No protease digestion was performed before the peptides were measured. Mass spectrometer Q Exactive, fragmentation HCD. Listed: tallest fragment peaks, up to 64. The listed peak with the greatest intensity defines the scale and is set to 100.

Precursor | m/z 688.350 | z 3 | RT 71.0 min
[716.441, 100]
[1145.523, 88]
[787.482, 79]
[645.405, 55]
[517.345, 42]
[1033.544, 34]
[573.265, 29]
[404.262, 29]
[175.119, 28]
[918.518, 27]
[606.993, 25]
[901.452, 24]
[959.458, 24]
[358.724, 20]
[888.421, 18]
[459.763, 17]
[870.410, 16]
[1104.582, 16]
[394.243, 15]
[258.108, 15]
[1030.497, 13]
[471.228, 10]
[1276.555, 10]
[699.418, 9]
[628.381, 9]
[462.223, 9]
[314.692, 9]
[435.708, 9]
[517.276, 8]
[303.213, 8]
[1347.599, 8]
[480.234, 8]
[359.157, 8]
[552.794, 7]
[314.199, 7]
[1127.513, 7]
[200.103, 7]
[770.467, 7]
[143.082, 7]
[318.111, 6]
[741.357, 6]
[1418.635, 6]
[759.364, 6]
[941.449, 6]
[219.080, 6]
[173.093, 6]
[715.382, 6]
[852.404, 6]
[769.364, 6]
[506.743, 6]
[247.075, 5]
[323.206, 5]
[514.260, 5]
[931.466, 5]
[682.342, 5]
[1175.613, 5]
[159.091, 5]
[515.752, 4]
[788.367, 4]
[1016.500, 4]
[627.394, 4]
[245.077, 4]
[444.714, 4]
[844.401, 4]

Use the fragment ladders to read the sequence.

The neutral mass calculated from the precursor m/z 688.350 and charge 3+ is 2062.028 Da.

Here is the y series, read from the C-terminus and starting from water plus a proton (19.018):
y1 175.119: +156.101 = R
y2 303.213: +128.094 = K
y3 404.262: +101.049 = T
y4 517.345: +113.083 = L/I
y5 645.405: +128.060 = Q
y6 716.441: +71.036 = A
y7 787.482: +71.041 = A
y8 918.518: +131.036 = M
y9 1033.544: +115.026 = D
y10 1104.582: +71.038 = A
y11 1175.613: +71.031 = A
Remaining mass between the last y ion and MH+: 887.42 = unidentified residues

b series from the N-terminal end, starting value H+ (1.007):
b2 245.077: +244.070 = perhaps D + E, or M(+15.99) + P (order unknown)
b4 514.260: +269.183 = perhaps L/I + R (order unknown)
b? 888.421: +374.161 = unidentified residues
b? 959.458: +71.037 = A
b? 1030.497: +71.039 = A
b? 1145.523: +115.026 = D
b? 1276.555: +131.032 = M
b? 1347.599: +71.044 = A
b? 1418.635: +71.036 = A

Partial sequence: [gap 244.070][gap 269.183][gap 374.161]AADMAAQLTKR. Leu and Ile weigh the same, so both are written L.

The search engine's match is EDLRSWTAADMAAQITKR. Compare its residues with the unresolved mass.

The gap of 244.070 is ED, calculated 244.070.
The gap of 269.183 is LR, calculated 269.185.
The gap of 374.161 is SWT, calculated 374.159.
Total: 2062.027 Da calculated, 2062.028 Da from the precursor.

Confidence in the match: very strong, 99%
Matched peaks: 143.082 AA internal, 159.091 immonium W, 173.093 TA internal, 175.119 y1+, 200.103 AQ internal, 219.080 DM-CO internal, 245.077 b2+, 247.075 DM internal, 258.108 AAD internal, 303.213 y2+, 314.199 y5-H2O++, 314.692 y5-NH3++, 318.111 ADM internal, 323.206 y5++, 358.724 y6++, 359.157 TAAD internal, 394.243 y7++, 404.262 y3+, 435.708 b7-H2O++, 444.714 b7++, 459.763 y8++, 471.228 b8-H2O++, 480.234 b8++, 506.743 b9-H2O++, 514.260 b4+, 515.752 b9++, 517.276 y9++, 517.345 y4+, 552.794 y10++, 573.265 b10++, 606.993 y16+++, 627.394 y5-H2O+, 628.381 y5-NH3+, 645.405 y5+, 682.342 p-H2O+++, 699.418 y6-NH3+, 716.441 y6+, 769.364 b6-H2O+, 787.482 y7+, 870.410 b7-H2O+, 888.421 b7+, 918.518 y8+, 931.466 a8+, 941.449 b8-H2O+, 959.458 b8+, 1030.497 b9+, 1033.544 y9+, 1104.582 y10+, 1127.513 b10-H2O+, 1145.523 b10+, 1175.613 y11+, 1276.555 b11+, 1347.599 b12+, 1418.635 b13+